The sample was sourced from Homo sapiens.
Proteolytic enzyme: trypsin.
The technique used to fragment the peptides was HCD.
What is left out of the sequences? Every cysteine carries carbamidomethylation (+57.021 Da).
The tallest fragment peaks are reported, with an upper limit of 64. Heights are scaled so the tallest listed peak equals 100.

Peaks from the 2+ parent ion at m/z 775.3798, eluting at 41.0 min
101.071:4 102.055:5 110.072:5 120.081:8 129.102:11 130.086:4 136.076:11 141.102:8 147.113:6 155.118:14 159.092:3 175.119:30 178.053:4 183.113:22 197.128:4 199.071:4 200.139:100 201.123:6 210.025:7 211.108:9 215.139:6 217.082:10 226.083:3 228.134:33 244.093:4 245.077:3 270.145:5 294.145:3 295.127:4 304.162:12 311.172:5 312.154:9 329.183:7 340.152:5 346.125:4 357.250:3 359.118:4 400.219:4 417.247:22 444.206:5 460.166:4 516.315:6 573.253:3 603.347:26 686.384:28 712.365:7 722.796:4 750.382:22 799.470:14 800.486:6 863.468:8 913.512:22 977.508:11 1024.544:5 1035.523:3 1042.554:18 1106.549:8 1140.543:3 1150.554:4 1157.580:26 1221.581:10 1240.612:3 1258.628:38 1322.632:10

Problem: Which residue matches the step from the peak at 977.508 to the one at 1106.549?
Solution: The step is 129.041; glutamate (E) has residue mass 129.043 and matches it.

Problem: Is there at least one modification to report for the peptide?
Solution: Yes, as follows: oxidation on M8.

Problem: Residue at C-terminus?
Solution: It is arginine (R).

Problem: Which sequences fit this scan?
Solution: NLTDENIM[Oxidation]SVLER
Confidence: secure

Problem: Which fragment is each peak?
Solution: {"imm. E": 102.055, "y1": 175.119, "internal LT-H2O": 197.128, "internal TD-H2O": 199.071, "a2": 200.139, "b2-NH3": 211.108, "internal LT": 215.139, "internal TD": 217.082, "internal EN-H2O": 226.083, "b2": 228.134, "internal EN": 244.093, "internal DE": 245.077, "y2": 304.162, "b3-H2O": 311.172, "b3-NH3": 312.154, "b3": 329.183, "internal TDE": 346.125, "internal DEN": 359.118, "y3-NH3": 400.219, "y3": 417.247, "b4": 444.206, "internal TDEN": 460.166, "y4": 516.315, "b5": 573.253, "y5": 603.347, "y6-CH4SO": 686.384, "y6": 750.382, "y7-CH4SO": 799.470, "y7": 863.468, "y8-CH4SO": 913.512, "y8": 977.508, "y9-CH4SO": 1042.554, "y9": 1106.549, "y10-CH4SO": 1157.580, "y10": 1221.581, "y11-CH4SO": 1258.628, "y11": 1322.632}

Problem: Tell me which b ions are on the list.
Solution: b2, b3, b4 and b5.

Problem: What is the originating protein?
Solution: Regulator of G-protein signaling 22 (RGS22, Q8NE09), residues 1140 to 1152.

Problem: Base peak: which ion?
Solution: It is a2 at m/z 200.139: the first 2 residues (NL), charge 1+, minus CO.

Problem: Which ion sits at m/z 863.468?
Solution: The identity of the m/z 863.468 peak is y7: the last 7 residues (IMSVLER), charge 1+.